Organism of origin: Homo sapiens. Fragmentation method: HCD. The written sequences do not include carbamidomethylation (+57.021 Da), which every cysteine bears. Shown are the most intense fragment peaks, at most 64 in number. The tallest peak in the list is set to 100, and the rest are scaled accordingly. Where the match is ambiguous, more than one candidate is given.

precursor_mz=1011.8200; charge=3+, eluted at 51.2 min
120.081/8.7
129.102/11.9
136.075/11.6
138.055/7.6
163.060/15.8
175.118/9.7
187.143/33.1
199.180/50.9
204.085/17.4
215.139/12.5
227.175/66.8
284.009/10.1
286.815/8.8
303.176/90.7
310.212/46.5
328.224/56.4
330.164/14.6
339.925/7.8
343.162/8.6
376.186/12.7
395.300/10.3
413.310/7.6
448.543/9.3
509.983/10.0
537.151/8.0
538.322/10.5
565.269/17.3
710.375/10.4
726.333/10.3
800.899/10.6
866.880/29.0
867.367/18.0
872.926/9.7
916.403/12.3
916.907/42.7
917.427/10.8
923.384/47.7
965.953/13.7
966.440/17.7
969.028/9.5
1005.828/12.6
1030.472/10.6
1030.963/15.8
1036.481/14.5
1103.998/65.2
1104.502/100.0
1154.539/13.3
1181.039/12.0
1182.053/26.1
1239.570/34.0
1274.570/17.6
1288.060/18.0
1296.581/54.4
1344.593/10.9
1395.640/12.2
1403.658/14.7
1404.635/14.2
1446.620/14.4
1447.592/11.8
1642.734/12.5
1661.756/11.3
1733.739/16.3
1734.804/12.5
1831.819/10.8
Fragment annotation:
- 120.08: immonium F
- 175.12: y1
- 187.14: LT-CO internal
- 199.18: a2
- 215.14: LT internal
- 227.18: b2
- 303.18: y2
- 310.21: b3-H2O
- 328.22: b3
- 330.16: TID internal
- 343.16: IDN internal
- 376.19: VFE internal
- 538.32: b5-H2O
- 565.27: y4
- 710.38: b7-NH3
- 867.37: y16(2+)
- 916.91: y17(2+)
- 923.38: y8
- 966.44: y18(2+)
- 1005.83: p-H2O(3+)
- 1030.96: y19(2+)
- 1036.48: y9
- 1104.50: y20(2+)
- 1239.57: y23(2+)
- 1274.57: y11
- 1288.06: y24-H2O(2+)
- 1344.59: y25-H2O(2+)
- 1395.64: y26-NH3(2+)
- 1446.62: y13
- 1733.74: y16
Possible sequences: {"LLTIDNGVFEVVATN[Deamidated]GDTHLGGEDFDQR": "55%", "LLTIDN[Deamidated]GVFEVVATNGDTHLGGEDFDQR": "35%", "LLTIDNGVFEVVATNGDTHLGGEDFDQR at M+1": "10%"}
Protein match: Endoplasmic reticulum chaperone BiP (HSPA5, P11021)
Protein positions: 234-261
Species: Homo sapiens
Measured neutral mass: 3032.438 Da